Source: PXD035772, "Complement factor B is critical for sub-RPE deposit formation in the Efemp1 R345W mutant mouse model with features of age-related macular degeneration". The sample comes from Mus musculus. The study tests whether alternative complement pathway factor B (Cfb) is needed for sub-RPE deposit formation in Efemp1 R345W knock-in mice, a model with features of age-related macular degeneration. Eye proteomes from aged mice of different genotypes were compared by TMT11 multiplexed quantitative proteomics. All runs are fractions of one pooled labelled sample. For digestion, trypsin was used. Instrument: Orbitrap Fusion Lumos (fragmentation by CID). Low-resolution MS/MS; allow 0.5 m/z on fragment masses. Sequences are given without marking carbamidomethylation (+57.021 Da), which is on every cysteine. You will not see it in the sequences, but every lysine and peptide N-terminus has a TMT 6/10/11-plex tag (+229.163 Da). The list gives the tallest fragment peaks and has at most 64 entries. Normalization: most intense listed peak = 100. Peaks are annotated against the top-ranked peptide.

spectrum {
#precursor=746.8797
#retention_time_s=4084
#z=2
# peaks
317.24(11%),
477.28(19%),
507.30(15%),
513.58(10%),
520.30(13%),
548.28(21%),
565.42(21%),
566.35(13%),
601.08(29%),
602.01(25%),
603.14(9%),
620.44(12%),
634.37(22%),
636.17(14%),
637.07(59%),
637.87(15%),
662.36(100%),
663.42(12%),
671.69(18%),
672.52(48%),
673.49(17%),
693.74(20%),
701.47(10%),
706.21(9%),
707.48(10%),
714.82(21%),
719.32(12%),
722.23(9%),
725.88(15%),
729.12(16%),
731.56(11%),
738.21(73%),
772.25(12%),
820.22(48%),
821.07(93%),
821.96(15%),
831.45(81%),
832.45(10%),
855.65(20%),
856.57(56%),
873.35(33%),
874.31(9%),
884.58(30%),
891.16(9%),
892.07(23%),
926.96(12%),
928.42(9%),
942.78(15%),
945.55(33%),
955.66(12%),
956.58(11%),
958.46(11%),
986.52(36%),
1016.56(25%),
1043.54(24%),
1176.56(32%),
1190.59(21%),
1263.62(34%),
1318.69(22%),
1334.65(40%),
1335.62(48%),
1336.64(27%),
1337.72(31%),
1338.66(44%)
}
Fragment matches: y(4) (507.30); y(5) +L (620.44); y(7) +PN (831.45); y(8) +N (945.55); y(9) +A (1016.56); y(10) +C (1176.56); b(1) +S (317.24); b(2) +C (477.28); b(3) +A (548.28); b(4) +N (662.36); b(6) +PN (873.35); b(7) +L (986.52); b(8) +G (1043.54); b(9) +F (1190.59); b(10) +Q (1318.69); a(3) (520.30); a(4) (634.37); parent-H2O^2 (738.21); b(4) iso1 (663.42); y(7) iso1 (832.45); b(6) iso1 (874.31)
Candidate sequences:
* SCANPNLGFQR (0.99)
Modified residues: only the fixed ones | Chemical formula: C60[13C]4H102N19[15N]O19S | Precursor error: -0.5 ppm | Share of listed intensity explained: 38% | Backbone bonds with an ion: 9 of 10 | Organism: Mus musculus | Residues whose order the peaks leave open: P5-N6